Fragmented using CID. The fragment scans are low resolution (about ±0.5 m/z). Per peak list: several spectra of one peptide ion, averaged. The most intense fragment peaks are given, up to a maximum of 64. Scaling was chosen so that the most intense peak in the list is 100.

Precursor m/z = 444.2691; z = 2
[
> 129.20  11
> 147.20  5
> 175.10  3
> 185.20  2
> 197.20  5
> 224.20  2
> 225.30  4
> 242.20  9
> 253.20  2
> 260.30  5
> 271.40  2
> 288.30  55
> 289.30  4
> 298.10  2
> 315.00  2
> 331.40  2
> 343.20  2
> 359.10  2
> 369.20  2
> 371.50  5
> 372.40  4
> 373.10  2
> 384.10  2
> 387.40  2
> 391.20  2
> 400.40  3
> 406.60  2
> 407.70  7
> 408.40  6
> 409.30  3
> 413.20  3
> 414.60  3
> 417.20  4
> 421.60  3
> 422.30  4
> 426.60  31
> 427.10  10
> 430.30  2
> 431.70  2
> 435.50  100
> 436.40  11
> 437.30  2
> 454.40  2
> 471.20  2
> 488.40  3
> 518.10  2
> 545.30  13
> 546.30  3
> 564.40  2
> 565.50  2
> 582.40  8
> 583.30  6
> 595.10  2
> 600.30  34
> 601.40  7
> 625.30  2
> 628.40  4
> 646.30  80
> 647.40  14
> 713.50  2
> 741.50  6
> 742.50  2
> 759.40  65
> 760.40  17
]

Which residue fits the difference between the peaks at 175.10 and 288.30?
The spacing comes out at 113.20. That corresponds to leucine or isoleucine (L/I), residue mass 113.08.

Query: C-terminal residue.
Arginine [R].

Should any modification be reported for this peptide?
No modification to report.

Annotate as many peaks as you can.
175.10 y1 +R; 288.30 y2 +L; 417.20 y3 +E; 488.40 y4 +A; 545.30 y5 +G; 646.30 y6 +T; 759.40 y7 +L; 242.20 b2 +KL; 600.30 b6; 713.50 b7 +L; 628.40 y6-H2O; 741.50 y7-H2O; 224.20 b2-H2O; 582.40 b6-H2O; 435.50 precursor-H2O^2; 546.30 y5 13C; 601.40 b6 13C; 647.40 y6 13C; 742.50 y7-H2O 13C; 760.40 y7 13C

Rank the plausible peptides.
KLTGAELR (0.99)